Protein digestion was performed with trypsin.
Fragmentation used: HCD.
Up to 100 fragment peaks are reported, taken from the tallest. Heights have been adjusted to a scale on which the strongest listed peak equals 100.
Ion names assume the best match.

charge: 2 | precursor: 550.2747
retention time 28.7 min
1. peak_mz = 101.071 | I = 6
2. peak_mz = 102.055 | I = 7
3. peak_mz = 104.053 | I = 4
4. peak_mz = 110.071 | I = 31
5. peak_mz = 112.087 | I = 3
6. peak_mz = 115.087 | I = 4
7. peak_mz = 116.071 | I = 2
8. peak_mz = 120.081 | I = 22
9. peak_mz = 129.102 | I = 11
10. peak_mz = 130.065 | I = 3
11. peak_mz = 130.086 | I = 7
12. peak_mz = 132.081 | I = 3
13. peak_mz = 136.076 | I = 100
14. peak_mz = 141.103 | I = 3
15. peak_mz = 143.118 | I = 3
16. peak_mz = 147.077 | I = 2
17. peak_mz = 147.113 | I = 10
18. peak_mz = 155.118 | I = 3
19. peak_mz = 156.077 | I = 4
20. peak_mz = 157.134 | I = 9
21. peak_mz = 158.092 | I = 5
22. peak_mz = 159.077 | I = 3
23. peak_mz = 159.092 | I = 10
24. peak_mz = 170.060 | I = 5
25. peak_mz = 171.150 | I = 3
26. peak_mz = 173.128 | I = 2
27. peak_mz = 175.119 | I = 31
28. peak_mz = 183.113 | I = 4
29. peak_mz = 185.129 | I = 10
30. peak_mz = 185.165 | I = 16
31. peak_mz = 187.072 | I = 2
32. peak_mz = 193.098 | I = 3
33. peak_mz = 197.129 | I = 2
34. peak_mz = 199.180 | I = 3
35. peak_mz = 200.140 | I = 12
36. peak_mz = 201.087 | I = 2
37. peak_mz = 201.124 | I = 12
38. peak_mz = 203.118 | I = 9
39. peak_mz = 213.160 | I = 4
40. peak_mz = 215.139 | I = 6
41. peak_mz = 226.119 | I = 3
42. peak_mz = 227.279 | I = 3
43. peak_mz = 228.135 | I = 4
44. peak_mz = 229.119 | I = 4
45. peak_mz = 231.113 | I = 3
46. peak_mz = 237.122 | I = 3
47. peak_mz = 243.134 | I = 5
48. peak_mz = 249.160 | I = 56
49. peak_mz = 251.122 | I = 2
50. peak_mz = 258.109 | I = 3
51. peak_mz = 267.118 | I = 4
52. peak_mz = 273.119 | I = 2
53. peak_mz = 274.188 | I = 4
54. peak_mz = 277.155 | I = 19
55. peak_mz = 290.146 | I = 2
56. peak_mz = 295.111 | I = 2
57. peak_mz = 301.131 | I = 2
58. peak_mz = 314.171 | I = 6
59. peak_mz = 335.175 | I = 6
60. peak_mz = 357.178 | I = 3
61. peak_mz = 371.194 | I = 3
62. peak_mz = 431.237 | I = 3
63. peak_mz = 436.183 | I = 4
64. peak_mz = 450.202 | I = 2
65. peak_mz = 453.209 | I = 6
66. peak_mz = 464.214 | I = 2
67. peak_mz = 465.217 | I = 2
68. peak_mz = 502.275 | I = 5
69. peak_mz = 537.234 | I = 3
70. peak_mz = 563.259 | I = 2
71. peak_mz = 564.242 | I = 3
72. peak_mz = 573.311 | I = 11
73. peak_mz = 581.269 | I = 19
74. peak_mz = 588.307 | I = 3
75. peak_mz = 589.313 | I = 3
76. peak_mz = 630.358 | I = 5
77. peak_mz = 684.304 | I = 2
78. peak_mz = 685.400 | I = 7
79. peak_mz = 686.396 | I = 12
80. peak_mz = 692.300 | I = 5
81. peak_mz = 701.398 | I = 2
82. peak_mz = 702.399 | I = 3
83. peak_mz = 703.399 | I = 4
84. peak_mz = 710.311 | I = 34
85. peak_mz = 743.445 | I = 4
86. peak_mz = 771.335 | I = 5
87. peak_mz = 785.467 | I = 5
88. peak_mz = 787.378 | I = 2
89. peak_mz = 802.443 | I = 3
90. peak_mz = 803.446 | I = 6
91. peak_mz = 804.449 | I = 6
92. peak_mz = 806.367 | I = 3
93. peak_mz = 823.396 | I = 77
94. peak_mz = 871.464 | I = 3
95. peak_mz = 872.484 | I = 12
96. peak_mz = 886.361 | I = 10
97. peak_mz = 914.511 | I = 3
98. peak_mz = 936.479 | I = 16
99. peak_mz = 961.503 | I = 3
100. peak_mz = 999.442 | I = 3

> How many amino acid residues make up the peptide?
Residues: 8.

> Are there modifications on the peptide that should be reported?
Modifications to report: none.

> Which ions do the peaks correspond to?
y1 175.119; y2 290.146; y3 453.209; y4 581.269; y5 710.311; y6 823.396; y7 936.479; b2 277.155; y1-17 158.092; y2-17 273.119; y3-17 436.183; y4-18 563.259; y4-17 564.242; y5-18 692.300; y6-17 806.367; a2 249.160; int(LE-28) 215.139; int(LE) 243.134; int(EQ) 258.109; int(LEQ) 371.194; imm(Q) 101.071; imm(E) 102.055; imm(R-17) 112.087; imm(Y) 136.076

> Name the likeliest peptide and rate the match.
YLLEQYDR
Confidence: 0.99

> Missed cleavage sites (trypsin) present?
No missed sites.